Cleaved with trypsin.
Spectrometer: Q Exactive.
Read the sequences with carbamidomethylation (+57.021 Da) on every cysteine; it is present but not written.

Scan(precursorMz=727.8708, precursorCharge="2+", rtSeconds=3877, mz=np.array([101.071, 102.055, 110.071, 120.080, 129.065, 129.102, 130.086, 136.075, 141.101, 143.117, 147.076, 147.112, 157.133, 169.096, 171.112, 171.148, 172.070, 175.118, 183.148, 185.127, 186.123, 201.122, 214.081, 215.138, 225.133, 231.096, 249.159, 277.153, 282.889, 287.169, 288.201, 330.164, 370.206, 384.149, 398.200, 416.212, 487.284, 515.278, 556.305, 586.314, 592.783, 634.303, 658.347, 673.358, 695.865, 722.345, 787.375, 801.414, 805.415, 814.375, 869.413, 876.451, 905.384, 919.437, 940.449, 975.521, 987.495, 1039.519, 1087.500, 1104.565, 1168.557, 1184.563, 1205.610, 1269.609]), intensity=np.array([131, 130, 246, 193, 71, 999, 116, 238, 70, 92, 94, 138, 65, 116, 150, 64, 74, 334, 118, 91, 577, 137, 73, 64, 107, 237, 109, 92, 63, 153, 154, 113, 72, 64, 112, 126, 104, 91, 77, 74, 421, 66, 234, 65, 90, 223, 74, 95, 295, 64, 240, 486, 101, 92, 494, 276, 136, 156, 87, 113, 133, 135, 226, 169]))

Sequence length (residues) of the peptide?
13 amino acid residues.

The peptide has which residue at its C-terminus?
Arginine, written R.

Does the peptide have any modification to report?
Reportable modification: yes; oxidation on M10.

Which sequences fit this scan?
GKTEVAFGTM(ox)LER (prob. 99%)

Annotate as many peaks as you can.
102.06 (immonium E) | 120.08 (immonium F) | 169.10 (b2-NH3) | 175.12 (y1) | 186.12 (b2) | 287.17 (b3) | 330.16 (internal TEV) | 398.20 (b4-H2O) | 416.21 (b4) | 487.28 (a5) | 515.28 (b5) | 586.31 (b6) | 658.35 (y6-CH4SO) | 695.87 (precursor-CH4SO^2+) | 722.35 (y6) | 805.42 (y7-CH4SO) | 869.41 (y7) | 876.45 (y8-CH4SO) | 940.45 (y8) | 975.52 (y9-CH4SO) | 1039.52 (y9) | 1104.57 (y10-CH4SO) | 1168.56 (y10) | 1205.61 (y11-CH4SO) | 1269.61 (y11)